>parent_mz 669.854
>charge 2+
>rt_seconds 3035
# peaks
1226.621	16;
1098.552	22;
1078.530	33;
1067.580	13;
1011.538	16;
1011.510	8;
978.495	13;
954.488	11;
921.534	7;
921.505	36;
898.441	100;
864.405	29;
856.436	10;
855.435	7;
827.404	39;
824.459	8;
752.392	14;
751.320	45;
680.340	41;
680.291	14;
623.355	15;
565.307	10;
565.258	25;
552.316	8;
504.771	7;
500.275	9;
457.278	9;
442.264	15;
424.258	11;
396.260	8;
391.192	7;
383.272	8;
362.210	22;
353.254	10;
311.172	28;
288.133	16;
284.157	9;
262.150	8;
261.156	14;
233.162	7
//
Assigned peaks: 751.320 = y7; 1078.530 = y10; 864.405 = y8; 565.258 = y5; 362.210 = b3; 261.156 = b2; 680.291 = y6; 457.278 = b4-H2O; 262.150 = y2; 233.162 = a2
Best hit: FITLLADTSDSR (confident, 99%)
Molecular formula: C58H95N15O21 | Intensity explained: 28% | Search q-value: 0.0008 | Taxon: Homo sapiens | Order taken from the database: F1-I2, T8-D10, S11-R12

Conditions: In terms of species, the sample is from Homo sapiens. Sample conditions: strain: FreeStyle 293-F; material: cells; treatment: vehicle (DMSO); time: 10 min. The proteins were cleaved with trypsin.